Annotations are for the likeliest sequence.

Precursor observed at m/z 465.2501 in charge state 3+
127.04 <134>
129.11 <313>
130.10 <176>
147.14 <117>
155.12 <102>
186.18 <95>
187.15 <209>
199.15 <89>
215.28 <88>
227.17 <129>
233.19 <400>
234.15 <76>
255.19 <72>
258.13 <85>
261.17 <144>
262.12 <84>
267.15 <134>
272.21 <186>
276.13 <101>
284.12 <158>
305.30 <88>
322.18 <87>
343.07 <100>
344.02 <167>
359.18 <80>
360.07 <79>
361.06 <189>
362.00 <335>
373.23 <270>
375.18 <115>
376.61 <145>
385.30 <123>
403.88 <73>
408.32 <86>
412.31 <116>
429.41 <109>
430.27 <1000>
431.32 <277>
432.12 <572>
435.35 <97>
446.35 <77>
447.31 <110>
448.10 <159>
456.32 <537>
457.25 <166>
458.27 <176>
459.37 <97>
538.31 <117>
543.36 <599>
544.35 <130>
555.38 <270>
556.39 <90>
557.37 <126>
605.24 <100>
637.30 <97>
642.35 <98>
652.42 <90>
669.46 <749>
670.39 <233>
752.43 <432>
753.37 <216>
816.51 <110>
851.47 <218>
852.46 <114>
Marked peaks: 430.27 y4; 543.36 y5; 752.43 b6; 129.11 y1-H2O; 431.32 y4 isotope; 373.23 y3; 851.47 b7; 753.37 b6 isotope; 187.15 y3++; 272.21 y5++; 267.15 a2; 544.35 y5 isotope; 538.31 b4; 147.14 y1; 852.46 b7 isotope; 276.13 y2; 642.35 y6; 637.30 b5; 258.13 y2-H2O
Suggested sequence: FFKDVDVLGPEK
Est. probability: 99%
Mods: none; Mass error: -0.3 ppm; Explained intensity: 39%; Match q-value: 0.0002; Observed mass: 1392.728 Da

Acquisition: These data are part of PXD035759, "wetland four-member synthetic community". Sample conditions: organism: Ruminiclostridium cellulolyticum + Desulfovibrio vulgaris + Methanospirillum hungatei + Methanosaeta concilii; strain: H10 + Hildenborough + JF-1 + GP6; material: cells (quad-culture cell pellet); medium: modified VM medium with 10 g/L cellulose. Proteolysis was carried out with trypsin. Tandem mass spectra were obtained on LTQ Orbitrap Elite by means of HCD fragmentation. Expect fragment mass errors of up to 0.5 m/z.